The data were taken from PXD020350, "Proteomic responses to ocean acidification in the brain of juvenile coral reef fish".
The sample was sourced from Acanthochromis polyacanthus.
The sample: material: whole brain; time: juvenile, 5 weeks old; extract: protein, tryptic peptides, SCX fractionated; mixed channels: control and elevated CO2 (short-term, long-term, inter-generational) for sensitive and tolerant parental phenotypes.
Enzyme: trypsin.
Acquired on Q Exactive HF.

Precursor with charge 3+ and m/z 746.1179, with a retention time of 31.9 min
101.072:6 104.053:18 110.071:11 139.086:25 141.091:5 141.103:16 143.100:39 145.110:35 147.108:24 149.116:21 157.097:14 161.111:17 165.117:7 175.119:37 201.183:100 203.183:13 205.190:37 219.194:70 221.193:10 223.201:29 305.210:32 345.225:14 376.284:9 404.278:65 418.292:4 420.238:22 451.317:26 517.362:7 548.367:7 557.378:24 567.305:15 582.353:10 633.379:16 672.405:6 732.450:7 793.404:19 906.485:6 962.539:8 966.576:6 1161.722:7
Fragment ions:
  175.12 y1
  345.23 y3
  557.38 y5
  672.41 y6
  1161.72 y8
  404.28 b1
  633.38 b3
  732.45 b4
  962.54 b6
  966.58 b13-NH3 2+
  376.28 a1
  101.07 imm(Q)
  305.21 whole tag
Possible peptides:
#1 [iTRAQ8plex]-VTQVTEIGK[iTRAQ8plex]DVIGLR (prob. 99%)
Mass error: -4.2 ppm
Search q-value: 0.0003
Protein match: Coatomer subunit alpha (A0A3Q1EP41)
Protein positions: 1201-1215
Protein's organism: Acanthochromis polyacanthus
Stretches of unproven order: T2-Q3, T5-E6, G8-K9, V11-I12, G13-L14